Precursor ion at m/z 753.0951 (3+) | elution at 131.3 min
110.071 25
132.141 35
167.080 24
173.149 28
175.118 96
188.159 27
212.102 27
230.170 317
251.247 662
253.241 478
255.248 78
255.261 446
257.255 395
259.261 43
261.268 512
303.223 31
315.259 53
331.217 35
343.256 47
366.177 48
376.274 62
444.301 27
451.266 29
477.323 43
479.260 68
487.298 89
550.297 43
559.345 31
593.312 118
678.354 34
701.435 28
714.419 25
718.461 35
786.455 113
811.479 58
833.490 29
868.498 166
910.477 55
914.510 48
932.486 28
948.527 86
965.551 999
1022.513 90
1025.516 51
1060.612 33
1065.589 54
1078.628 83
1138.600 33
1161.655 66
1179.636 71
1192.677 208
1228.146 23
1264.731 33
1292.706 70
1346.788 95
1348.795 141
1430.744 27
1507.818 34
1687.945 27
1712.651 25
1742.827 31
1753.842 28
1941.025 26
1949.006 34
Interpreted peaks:
mz,ion
175.118,y1
230.170,cleaved tag
303.223,a1
331.217,b1
366.177,int. PGPN
479.260,int. PGPNI
487.298,y4
550.297,int. PGPNIA
593.312,b3
714.419,y6
811.479,y7
868.498,y8
948.527,y9-17
965.551,y9
1065.589,b5
1078.628,y10
1179.636,b6
1192.677,y11
1264.731,a7
1292.706,b7
Sequences that fit:
#1 (+229.16)-TFDK(+229.16)DNIPGPNIAQIR 99%
Mods: a TMT 6/10/11-plex tag on the N-terminus and a TMT 6/10/11-plex tag on K4
Elemental formula: C95[13C]8H167N25[15N]2O29
Precursor mass error: +0.1 ppm
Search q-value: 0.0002
Taxon: Mytilus galloprovincialis
Stretches of unproven order: F2-D3, K4-D5, N11-I12, A13-I15
Likely co-fragmented peptide: (+229.16)-ITNLDQLTK(+229.16) (2+, m/z 752.46): y1 376.274, b2 444.301, y2 477.323, y4 718.461, b5 786.455, y5 833.490, b6 914.510, y7 1060.612

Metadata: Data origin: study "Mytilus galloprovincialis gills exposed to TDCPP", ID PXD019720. The sample analysed here came from Mytilus galloprovincialis. Recorded for this sample: run type: fraction series; material: gills; mixed conditions: control, solvent control (acetone) and TDCPP 10 µg/L at 7 and 28 days; extract: high pH reversed-phase peptide fraction; fraction: fraction 6. Proteins were digested with trypsin. Tandem mass spectra were obtained on LTQ Orbitrap Elite.